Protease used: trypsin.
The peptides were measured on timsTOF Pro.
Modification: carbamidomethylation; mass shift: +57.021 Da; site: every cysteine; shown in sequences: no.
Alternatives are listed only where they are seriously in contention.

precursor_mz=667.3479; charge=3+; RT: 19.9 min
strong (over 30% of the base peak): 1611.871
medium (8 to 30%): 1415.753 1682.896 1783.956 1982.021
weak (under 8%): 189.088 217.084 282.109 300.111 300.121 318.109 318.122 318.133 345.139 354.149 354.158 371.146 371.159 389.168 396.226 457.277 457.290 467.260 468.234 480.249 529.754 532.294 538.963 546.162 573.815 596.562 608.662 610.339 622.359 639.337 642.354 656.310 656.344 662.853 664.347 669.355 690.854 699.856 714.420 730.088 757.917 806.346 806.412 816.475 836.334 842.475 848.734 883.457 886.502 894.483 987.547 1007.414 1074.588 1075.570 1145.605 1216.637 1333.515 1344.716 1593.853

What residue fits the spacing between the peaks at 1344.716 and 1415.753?
The match is alanine (A): gap 71.037, residue mass 71.037.

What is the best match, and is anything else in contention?
SETAPVAQAASTATEKPAAAK
Posterior probability: 99%

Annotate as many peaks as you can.
189.088 [a2], 217.084 [b2], 300.121 [b3-H2O], 318.133 [b3], 371.159 [b4-H2O], 389.168 [b4], 396.226 [int. PVAQ], 457.277 [y5], 467.260 [int. PVAQA], 664.347 [y14-NH3²⁺], 699.856 [y15-NH3²⁺], 714.420 [y7], 757.917 [y16²⁺], 886.502 [y9], 987.547 [y10], 1074.588 [y11], 1145.605 [y12], 1216.637 [y13], 1344.716 [y14], 1415.753 [y15], 1593.853 [y17-H2O], 1611.871 [y17], 1682.896 [y18], 1783.956 [y19]

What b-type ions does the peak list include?
b2, b3 and b4.

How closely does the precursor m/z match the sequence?
The expected m/z is 667.3480, making the error -0.2 ppm.

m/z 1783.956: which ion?
m/z 1783.956: y19, the last 19 residues (TAPVAQAASTATEKPAAAK), charge 1+.